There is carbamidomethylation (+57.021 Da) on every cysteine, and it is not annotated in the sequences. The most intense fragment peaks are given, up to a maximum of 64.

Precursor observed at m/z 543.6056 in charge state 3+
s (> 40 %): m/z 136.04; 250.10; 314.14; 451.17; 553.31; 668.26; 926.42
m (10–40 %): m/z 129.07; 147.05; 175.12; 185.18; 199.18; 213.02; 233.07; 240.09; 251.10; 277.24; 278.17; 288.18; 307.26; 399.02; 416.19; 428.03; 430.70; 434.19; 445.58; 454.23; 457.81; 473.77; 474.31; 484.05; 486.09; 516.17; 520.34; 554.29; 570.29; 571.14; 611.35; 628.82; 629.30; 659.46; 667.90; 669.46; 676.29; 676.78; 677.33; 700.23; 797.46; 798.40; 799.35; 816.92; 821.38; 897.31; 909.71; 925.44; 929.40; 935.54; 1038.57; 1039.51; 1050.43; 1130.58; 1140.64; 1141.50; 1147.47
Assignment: NYPDTLQEDHKIR
Probability: 99%
Alternative assignments: none
Calculated monoisotopic mass: 1627.7954 Da
Error: -0.3 ppm
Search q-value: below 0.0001
Protein: Small ribosomal subunit protein uS3 (rpsC, Q110B3)
Protein's organism: Trichodesmium erythraeum
Measured neutral mass: 1627.795 Da
Stretches of unproven order: N1-Y2, P3-D4
Annotation: 136.04 imm. Y | 175.12 y1 | 250.10 a2 | 277.24 y4^2+ | 278.17 b2 | 288.18 y2 | 416.19 y3 | 451.17 y11^3+ | 454.23 y7-H2O^2+ | 553.31 y4 | 554.29 y4 isotope | 570.29 y9^2+ | 668.26 y5 | 676.78 y11^2+ | 797.46 y6 | 925.44 y7 | 1038.57 y8 | 1039.51 y8 isotope

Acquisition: Sampled organism(s): Trichodesmium erythraeum IMS101. Sample conditions: strain: IMS101. The enzyme used for digestion was trypsin. The mass spectrometer used for acquisition was Orbitrap Fusion. Low-resolution MS/MS; allow 0.5 m/z on fragment masses.